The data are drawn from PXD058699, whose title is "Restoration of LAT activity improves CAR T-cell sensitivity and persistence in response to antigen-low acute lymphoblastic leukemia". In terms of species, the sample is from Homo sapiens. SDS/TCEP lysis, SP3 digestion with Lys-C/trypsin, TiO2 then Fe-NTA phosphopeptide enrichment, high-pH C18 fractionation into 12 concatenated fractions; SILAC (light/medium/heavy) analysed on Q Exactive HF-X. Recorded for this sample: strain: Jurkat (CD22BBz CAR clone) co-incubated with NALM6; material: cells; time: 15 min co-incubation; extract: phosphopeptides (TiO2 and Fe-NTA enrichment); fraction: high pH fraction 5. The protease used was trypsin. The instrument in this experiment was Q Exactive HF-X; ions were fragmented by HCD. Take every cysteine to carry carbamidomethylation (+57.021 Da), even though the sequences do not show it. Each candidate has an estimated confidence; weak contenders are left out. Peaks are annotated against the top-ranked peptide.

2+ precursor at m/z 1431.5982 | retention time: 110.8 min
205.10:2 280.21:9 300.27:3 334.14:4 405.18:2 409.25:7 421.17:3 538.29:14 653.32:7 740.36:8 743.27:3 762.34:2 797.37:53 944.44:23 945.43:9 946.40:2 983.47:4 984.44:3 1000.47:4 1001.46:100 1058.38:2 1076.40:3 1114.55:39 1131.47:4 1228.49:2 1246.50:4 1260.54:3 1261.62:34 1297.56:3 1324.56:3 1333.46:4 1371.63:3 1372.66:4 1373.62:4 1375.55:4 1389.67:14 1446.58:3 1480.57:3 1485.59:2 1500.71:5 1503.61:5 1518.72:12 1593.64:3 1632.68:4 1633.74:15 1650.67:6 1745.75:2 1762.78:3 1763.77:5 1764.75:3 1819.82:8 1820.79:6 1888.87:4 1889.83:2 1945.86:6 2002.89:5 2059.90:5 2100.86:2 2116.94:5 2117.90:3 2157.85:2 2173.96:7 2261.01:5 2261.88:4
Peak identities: y2 = 280.21, y3 = 409.25, y4 = 538.29, y5 = 653.32, y6 = 740.36, y7 = 797.37, y8 = 944.44, y9 = 1001.46, y10 = 1114.55, y11 = 1261.62, y12 = 1389.67, y13 = 1518.72, y14 = 1633.74, y15 = 1762.78, y16 = 1819.82, y19 = 2100.86, y20 = 2157.85, b9 = 762.34, y9-H2O = 983.47, y9-NH3 = 984.44, y12-NH3 = 1372.66, y13-H2O = 1500.71, y15-NH3 = 1745.75, y18-H3PO4 = 1945.86, y19-H3PO4 = 2002.89, y20-H3PO4 = 2059.90, y21-H3PO4 = 2116.94, y22-H3PO4 = 2173.96, y26-H3PO4^2+ = 1297.56, b14-H3PO4 = 1131.47, b15-H3PO4 = 1246.50, b16-H3PO4 = 1375.55, b17-H3PO4 = 1503.61, b18-H3PO4 = 1650.67, b19-H3PO4 = 1763.77, b20-H3PO4 = 1820.79, FG internal = 205.10, FGE internal = 334.14, EQF internal = 405.18, FGES internal = 421.17
Plausible peptides:
1) AVFGESGGGGGS(ph)GEDEQFLGFGSDEEVR(+6) | confident, 99%
PTMs: phosphorylation on S12 and a heavy SILAC label on R28
Formula: C111[13C]6H171N32O50P
Backbone bonds with an ion: 17 of 27
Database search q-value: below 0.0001
Protein match: Histone-lysine N-methyltransferase 2A (KMT2A, Q03164)
Protein positions: 131-158
Order not fixed by the main ion series: A1-G8, G10-S12, V27-R28